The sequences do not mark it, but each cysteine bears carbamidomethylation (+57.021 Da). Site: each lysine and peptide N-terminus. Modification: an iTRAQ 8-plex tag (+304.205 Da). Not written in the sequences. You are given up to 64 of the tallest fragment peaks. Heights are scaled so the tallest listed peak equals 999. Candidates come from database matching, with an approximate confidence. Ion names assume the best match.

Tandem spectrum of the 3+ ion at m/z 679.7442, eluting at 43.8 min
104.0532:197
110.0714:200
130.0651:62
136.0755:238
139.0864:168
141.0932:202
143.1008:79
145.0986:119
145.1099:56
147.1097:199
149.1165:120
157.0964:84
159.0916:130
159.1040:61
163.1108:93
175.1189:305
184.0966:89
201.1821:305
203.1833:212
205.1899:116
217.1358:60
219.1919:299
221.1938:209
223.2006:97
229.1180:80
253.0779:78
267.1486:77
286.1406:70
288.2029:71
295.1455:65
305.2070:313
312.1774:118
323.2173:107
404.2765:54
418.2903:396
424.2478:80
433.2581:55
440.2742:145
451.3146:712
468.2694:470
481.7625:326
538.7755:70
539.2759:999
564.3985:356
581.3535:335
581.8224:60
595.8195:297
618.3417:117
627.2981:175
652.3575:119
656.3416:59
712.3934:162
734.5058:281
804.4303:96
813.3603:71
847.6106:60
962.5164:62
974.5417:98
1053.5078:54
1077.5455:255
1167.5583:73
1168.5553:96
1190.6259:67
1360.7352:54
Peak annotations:
451.3146: y1+ +K
564.3985: y2+ +I
734.5058: y4+ +GI
424.2478: b5++
962.5164: b6+ +N(+0.98)
481.7625: b6++
1077.5455: b7+ +D
539.2759: b7++
1190.6259: b8+ +I
595.8195: b8++
652.3575: b9++ +L
1360.7352: b10+ +G
286.1406: int. GEV
Candidate peptides:
1. RGEVTN(+0.98)DILGIIK: confident, 99%
Chemical formula: C76[13C]14H157N23[15N]2O27
Share of listed intensity explained: 34%
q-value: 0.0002
Neutral mass: 2036.211 Da
Residues the ladder does not order: R1-T5

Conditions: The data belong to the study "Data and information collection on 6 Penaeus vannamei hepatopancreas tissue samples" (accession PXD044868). Sample source (organism): Penaeus vannamei. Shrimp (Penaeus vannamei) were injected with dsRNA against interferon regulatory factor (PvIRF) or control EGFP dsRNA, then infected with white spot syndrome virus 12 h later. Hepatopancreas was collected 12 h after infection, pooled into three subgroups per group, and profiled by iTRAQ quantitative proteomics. Sample conditions: material: hepatopancreas; treatment: white spot syndrome virus infection; time: 12 h post infection. Protein digestion was performed with trypsin. Instrument for these spectra: Q Exactive HF.